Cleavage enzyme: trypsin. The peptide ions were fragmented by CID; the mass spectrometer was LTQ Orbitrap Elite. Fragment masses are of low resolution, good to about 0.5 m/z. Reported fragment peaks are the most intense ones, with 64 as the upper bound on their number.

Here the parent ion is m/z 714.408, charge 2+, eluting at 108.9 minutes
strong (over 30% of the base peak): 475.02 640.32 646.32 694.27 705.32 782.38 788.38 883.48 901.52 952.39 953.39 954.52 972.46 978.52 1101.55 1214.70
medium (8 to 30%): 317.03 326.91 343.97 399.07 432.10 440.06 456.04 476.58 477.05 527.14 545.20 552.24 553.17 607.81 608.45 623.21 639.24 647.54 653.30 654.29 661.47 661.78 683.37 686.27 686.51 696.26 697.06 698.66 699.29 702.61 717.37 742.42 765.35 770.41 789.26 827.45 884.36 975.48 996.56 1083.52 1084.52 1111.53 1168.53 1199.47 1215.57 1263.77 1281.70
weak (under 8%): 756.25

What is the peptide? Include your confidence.
NVIEALAATIDGIK
Certainty: secure
Alternatives: n/a

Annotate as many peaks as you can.
m/z 317.03: y3
m/z 432.10: y4
m/z 527.14: b5
m/z 545.20: y5
m/z 607.81: y12 2+
m/z 623.21: b6-NH3
m/z 640.32: b6
m/z 646.32: y6
m/z 683.37: a7
m/z 705.32: precursor-H2O 2+
m/z 717.37: y7
m/z 765.35: b8-NH3
m/z 770.41: y8-H2O
m/z 782.38: b8
m/z 788.38: y8
m/z 789.26: y8 iso1
m/z 883.48: b9
m/z 884.36: b9 iso1
m/z 901.52: y9
m/z 972.46: y10
m/z 978.52: b10-H2O
m/z 996.56: b10
m/z 1083.52: y11-H2O or a11
m/z 1101.55: y11
m/z 1111.53: b11
m/z 1168.53: b12
m/z 1214.70: y12
m/z 1215.57: y12 iso1
m/z 1281.70: b13

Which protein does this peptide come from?
Chemotaxis protein (A4U53_28960, A0A179BHP6, Rhizobium leguminosarum), residues 232 to 245 (other genes whose proteins hold it: 3).

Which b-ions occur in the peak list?
b5, b6, b8, b9, b10, b11, b12 and b13.

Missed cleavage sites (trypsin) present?
Zero.

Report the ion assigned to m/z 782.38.
Ion b8 is the peak at m/z 782.38: the first 8 residues (NVIEALAA), charge 1+.